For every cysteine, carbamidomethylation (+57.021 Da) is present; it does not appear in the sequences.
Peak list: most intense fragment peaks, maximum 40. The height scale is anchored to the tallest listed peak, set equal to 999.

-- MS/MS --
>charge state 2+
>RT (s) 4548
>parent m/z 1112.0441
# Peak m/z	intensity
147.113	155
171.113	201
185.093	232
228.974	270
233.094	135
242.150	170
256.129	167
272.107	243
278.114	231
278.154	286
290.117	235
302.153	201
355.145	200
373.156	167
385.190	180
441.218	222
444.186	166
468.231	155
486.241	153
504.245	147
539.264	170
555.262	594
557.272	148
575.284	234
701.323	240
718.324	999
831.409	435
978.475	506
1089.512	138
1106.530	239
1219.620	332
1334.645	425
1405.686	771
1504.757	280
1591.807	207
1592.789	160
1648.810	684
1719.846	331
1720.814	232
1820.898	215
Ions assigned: 718.324 is y5, 1405.686 is y11, 1648.810 is y14, 555.262 is y4, 978.475 is y7, 831.409 is y6, 1334.645 is y10, 1219.620 is y9, 1719.846 is y15, 278.154 is y2, 1504.757 is y12, 272.107 is internal GMT-H2O, 701.323 is b8-H2O, 1106.530 is y8, 290.117 is internal GMT, 575.284 is b6, 278.114 is internal YN, 441.218 is y3, 1820.898 is y16, 171.113 is b2, 302.153 is b3, 385.190 is b4-H2O, 242.150 is internal LQ, 147.113 is y1, 486.241 is b5-H2O, 557.272 is b6-H2O, 504.245 is b5, 1089.512 is y8-NH3, 233.094 is internal MT
Possible sequences:
#1 IGMTTAGSVADLQFIYNYMK - 0.99
PTMs: none; Theoretical neutral mass: 2222.0752 Da; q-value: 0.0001; Order not shown by the fragments: I1-G2, G7-S8

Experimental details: Experimental condition: organism: Metallosphaera javensis; material: whole cells; treatment: none (host monoculture). Protein cleavage by trypsin. Acquisition details: instrument Orbitrap Exploris 480, fragmentation HCD.